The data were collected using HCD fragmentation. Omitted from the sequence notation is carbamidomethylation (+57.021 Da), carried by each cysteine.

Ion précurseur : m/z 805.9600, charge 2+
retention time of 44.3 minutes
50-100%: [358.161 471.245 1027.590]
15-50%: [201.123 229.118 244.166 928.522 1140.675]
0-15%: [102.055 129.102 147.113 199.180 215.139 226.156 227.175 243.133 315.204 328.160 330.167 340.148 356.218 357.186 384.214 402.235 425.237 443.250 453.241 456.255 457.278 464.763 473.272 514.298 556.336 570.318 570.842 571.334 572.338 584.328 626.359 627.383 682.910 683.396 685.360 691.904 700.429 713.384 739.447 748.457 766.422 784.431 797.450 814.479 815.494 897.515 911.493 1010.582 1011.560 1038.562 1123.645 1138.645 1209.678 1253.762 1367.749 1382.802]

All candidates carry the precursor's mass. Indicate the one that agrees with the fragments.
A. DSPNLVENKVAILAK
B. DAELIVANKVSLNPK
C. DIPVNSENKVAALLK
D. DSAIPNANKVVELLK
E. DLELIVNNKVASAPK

Answer: E, DLELIVNNKVASAPK. Matched ions (b and y): 2 for A, 4 for B, 6 for C, 2 for D and 26 for E.

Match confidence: firm, 99%
Fragment ions: 102.055 is immonium E, 129.102 is y1-H2O, 147.113 is y1, 199.180 is internal LI-CO, 201.123 is a2, 215.139 is internal LE-CO, 226.156 is y2-H2O, 227.175 is internal LI, 229.118 is b2, 243.133 is internal LE, 244.166 is y2, 315.204 is y3, 328.160 is internal VNN, 330.167 is a3, 340.148 is b3-H2O, 356.218 is internal LEL, 357.186 is internal NNK, 358.161 is b3, 402.235 is y4, 443.250 is a4, 456.255 is y9-NH3++, 464.763 is y9++, 471.245 is b4, 473.272 is y5, 514.298 is y10++, 556.336 is a5, 570.842 is y11++, 572.338 is y6, 584.328 is b5, 627.383 is y12++, 683.396 is b6, 691.904 is y13++, 700.429 is y7, 739.447 is y14-H2O++, 814.479 is y8, 928.522 is y9, 1027.590 is y10, 1123.645 is y11-NH3, 1138.645 is b10, 1140.675 is y11, 1209.678 is b11, 1253.762 is y12, 1367.749 is b13, 1382.802 is y13